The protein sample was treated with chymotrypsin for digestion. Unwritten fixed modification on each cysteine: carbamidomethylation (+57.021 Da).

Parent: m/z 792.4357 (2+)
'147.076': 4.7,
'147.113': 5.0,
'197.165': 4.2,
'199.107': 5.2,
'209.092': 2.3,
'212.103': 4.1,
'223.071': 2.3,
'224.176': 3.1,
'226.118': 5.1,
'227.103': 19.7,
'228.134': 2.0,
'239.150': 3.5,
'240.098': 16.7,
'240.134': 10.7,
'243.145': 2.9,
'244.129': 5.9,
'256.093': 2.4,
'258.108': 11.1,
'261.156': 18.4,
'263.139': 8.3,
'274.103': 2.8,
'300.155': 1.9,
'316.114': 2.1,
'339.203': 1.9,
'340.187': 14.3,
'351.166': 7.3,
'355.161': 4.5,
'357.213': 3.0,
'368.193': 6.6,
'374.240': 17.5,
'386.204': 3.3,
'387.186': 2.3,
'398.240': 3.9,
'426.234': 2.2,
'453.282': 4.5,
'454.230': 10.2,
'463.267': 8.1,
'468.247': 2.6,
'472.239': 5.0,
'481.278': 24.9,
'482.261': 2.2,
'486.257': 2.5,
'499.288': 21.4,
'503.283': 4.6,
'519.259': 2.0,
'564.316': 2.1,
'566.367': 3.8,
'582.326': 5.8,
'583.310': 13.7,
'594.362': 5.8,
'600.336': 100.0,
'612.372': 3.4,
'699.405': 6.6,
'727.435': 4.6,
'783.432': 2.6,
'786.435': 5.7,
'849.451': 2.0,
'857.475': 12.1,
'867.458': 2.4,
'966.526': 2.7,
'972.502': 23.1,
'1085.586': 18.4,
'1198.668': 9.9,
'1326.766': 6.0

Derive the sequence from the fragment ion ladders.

A precursor at m/z 792.4357 with charge 2+ means a neutral mass of 1582.857 Da.

The y-ion series, read from the C-terminus, with a start of 19.018 (water plus a proton):
y1 147.113: +128.095 = K
y2 261.156: +114.043 = N
y3 374.240: +113.084 = L/I
y4 503.283: +129.043 = E
y5 600.336: +97.053 = P
y6 699.405: +99.069 = V
y7 786.435: +87.030 = S
y8 857.475: +71.040 = A
y9 972.502: +115.027 = D
y10 1085.586: +113.084 = L/I
y11 1198.668: +113.082 = L/I
y12 1326.766: +128.098 = K
Interval from the last y ion to the full peptide (MH+): 257.10 = perhaps A + W, or C(+57.02) + P, or E + Q (order unknown)

b ladder as read from the N-terminus, with a proton (1.007) as the base:
b2 258.108: +257.101 = perhaps A + W, or C(+57.02) + P, or E + Q (order unknown)
b3 386.204: +128.096 = K
b4 499.288: +113.084 = L/I
b5 612.372: +113.084 = L/I

Putting the steps together: [257.101]KLLDASVPELNK. This is not a full sequence. Mass does not tell L from I, so L stands for either.

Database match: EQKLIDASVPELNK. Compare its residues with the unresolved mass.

Gap 257.101 -> EQ (257.101)
Peptide mass: 1582.857 Da (calculated).

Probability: 99%
Ions assigned:
600.34: y5
481.28: b4-H2O
972.50: y9
499.29: b4
227.10: PE internal
261.16: y2
1085.59: y10
374.24: y3
240.10: b2-H2O
340.19: PEL internal
583.31: y5-NH3
857.48: y8
258.11: b2
454.23: PELN internal
1198.67: y11
368.19: b3-H2O
699.41: y6
1326.77: y12
244.13: y2-NH3
594.36: b5-H2O
582.33: y5-H2O
786.44: y7
199.11: PE-CO internal
147.11: y1
503.28: y4
612.37: b5
386.20: b3
357.21: y3-NH3
243.15: y2-H2O
274.10: DAS internal
966.53: b9-H2O
783.43: parent-H2O++
486.26: y4-NH3
867.46: b8-H2O
256.09: DAS-H2O internal
209.09: PE-H2O internal
387.19: IDAS internal
482.26: b4-NH3
228.13: LN internal
300.16: IDA internal